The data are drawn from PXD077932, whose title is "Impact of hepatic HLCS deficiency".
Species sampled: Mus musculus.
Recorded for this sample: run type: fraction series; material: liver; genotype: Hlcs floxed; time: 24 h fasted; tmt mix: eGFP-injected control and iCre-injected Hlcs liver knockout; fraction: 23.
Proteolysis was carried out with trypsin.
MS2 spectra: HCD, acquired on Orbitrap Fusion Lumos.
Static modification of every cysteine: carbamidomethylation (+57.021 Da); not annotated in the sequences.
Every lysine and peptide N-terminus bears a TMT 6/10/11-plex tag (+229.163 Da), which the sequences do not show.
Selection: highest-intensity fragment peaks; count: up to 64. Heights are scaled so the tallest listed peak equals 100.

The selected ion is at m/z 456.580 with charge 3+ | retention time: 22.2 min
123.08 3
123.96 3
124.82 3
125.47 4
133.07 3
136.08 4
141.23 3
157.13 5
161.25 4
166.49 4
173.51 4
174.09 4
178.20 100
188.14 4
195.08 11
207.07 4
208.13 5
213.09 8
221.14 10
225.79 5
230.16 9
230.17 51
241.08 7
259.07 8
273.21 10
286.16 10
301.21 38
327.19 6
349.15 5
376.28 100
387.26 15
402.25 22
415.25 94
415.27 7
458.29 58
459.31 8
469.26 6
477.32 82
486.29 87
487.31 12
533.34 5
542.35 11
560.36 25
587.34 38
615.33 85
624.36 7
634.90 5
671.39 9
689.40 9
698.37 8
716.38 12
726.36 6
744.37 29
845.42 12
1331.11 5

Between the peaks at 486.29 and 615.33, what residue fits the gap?
With a residue mass of 129.04, glutamate (E) matches the gap of 129.04.

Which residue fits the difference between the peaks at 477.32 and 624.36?
They sit 147.04 apart, and that matches methionine (M) with oxidation (residue mass 147.04).

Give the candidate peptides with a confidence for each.
* ANAEEM[Oxidation]TK 99%

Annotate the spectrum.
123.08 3 ?
123.96 3 ?
124.82 3 ?
125.47 4 ?
133.07 3 ?
136.08 4 ?
141.23 3 ?
157.13 5 ?
161.25 4 ?
166.49 4 ?
173.51 4 ?
174.09 4 ?
178.20 100 ?
188.14 4 ?
195.08 11 ?
207.07 4 ?
208.13 5 ?
213.09 8 ?
221.14 10 ?
225.79 5 ?
230.16 9 y2-H2O++
230.17 51 whole tag
241.08 7 ?
259.07 8 ?
273.21 10 a1+
286.16 10 ?
301.21 38 b1+
327.19 6 ?
349.15 5 ?
376.28 100 y1+
387.26 15 a2+
402.25 22 ?
415.25 94 b2+
415.27 7 ?
458.29 58 a3+
459.31 8 y2-H2O+
469.26 6 b3-NH3+
477.32 82 y2+
486.29 87 b3+
487.31 12 ?
533.34 5 ?
542.35 11 ?
560.36 25 y3-CH4SO+
587.34 38 a4+
615.33 85 b4+
624.36 7 y3+
634.90 5 ?
671.39 9 ?
689.40 9 y4-CH4SO+
698.37 8 ?
716.38 12 a5+
726.36 6 b5-H2O+
744.37 29 b5+
845.42 12 ?
1331.11 5 ?

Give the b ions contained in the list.
b1, b2, b3, b4 and b5.